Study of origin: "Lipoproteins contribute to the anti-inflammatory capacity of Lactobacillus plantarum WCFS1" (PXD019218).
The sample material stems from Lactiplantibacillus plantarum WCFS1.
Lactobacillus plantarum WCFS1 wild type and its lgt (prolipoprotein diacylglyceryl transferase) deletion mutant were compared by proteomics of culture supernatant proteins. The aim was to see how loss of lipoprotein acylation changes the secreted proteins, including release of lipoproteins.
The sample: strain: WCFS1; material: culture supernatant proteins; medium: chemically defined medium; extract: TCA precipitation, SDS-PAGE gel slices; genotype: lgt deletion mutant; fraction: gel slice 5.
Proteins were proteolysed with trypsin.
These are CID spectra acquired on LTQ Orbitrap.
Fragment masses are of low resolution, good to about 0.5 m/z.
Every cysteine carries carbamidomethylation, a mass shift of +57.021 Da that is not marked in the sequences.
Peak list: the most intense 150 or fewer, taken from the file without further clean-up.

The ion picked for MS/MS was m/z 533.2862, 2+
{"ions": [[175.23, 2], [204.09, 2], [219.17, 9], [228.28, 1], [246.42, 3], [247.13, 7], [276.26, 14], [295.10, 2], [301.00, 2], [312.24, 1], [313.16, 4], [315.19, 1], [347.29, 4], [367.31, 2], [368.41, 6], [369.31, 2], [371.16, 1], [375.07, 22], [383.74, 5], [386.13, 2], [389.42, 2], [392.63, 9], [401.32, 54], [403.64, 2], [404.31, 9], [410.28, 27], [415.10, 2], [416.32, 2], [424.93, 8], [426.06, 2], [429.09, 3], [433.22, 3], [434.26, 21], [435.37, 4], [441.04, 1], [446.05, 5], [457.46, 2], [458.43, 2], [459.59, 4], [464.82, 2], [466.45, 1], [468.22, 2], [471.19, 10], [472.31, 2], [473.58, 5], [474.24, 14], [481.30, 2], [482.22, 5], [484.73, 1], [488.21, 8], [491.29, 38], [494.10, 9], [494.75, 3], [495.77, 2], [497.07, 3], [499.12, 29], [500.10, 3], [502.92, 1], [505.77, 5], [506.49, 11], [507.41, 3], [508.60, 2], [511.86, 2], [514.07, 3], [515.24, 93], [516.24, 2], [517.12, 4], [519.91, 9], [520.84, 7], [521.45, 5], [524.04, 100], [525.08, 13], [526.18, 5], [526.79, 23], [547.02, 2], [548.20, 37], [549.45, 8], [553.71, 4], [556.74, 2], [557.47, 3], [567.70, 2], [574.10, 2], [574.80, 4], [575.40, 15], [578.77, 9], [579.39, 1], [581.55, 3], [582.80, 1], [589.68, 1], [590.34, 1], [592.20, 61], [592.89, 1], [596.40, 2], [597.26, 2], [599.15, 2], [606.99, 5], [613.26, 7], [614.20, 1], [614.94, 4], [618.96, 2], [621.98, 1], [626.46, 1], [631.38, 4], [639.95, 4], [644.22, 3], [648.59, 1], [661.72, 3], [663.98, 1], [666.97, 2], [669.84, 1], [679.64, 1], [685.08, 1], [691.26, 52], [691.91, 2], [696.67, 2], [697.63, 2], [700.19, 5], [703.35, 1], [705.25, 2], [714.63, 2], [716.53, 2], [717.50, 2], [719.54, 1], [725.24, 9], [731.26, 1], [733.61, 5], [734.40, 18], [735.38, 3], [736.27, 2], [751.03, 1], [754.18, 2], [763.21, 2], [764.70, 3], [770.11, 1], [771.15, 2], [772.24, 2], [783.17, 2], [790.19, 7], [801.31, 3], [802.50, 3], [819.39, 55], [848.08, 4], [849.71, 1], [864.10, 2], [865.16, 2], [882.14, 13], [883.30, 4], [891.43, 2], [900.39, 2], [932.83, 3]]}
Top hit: FVQVTSQTR (prob. 99%)
Mods: none
Molecular formula: C46H76N14O15
Precursor error: -3.4 ppm
Intensity explained: 43%
Bonds covered: 7 of 8
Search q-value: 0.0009
Organism: Lactiplantibacillus plantarum
Residues whose order the peaks leave open: F1-V2
Matched peaks: 175.23: y1, 219.17: a2, 247.13: b2, 276.26: y2, 375.07: b3, 401.32: y7-H2O^2, 404.31: y3, 410.28: y7^2, 474.24: b4, 491.29: y4, 524.04: p-H2O^2, 575.40: b5, 592.20: y5, 644.22: b6-H2O, 691.26: y6, 819.39: y7